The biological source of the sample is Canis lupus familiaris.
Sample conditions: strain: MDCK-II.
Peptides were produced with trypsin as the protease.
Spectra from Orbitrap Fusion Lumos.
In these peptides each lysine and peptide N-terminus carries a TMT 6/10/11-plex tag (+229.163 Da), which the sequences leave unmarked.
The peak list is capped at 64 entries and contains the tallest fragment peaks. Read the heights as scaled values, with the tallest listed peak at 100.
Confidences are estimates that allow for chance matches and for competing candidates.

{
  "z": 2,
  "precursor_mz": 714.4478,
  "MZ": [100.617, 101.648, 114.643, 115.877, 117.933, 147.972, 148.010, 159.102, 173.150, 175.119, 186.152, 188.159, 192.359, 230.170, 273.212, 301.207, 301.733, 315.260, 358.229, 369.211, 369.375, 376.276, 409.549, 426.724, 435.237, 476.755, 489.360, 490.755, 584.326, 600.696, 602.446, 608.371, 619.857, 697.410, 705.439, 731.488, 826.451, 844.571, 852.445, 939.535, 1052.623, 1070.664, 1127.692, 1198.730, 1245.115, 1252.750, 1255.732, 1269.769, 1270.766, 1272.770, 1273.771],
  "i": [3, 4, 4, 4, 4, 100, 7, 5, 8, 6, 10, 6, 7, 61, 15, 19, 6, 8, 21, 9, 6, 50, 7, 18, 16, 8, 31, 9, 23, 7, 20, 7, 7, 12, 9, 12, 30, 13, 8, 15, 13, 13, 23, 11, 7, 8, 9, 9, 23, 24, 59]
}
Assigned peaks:
  376.28 y1
  489.36 y2
  602.45 y3
  731.49 y4
  844.57 y5
  1070.66 y7
  1127.69 y8
  301.21 b1
  358.23 b2
  584.33 b4
  697.41 b5
  826.45 b6
  939.54 b7
  1052.62 b8
  273.21 a1
  705.44 precursor-H2O++
  230.17 intact tag
Assignment: AGPELELLK (0.99)
Modified residues: only the fixed ones; Formula: C60[13C]8H116N12[15N]2O18; Calculated monoisotopic mass: 1426.8801 Da; Error: +0.7 ppm; Intensity explained: 47%; Bond coverage: 7 of 8; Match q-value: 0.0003; Precursor neutral mass: 1426.881 Da; Stretches of unproven order: P3-E4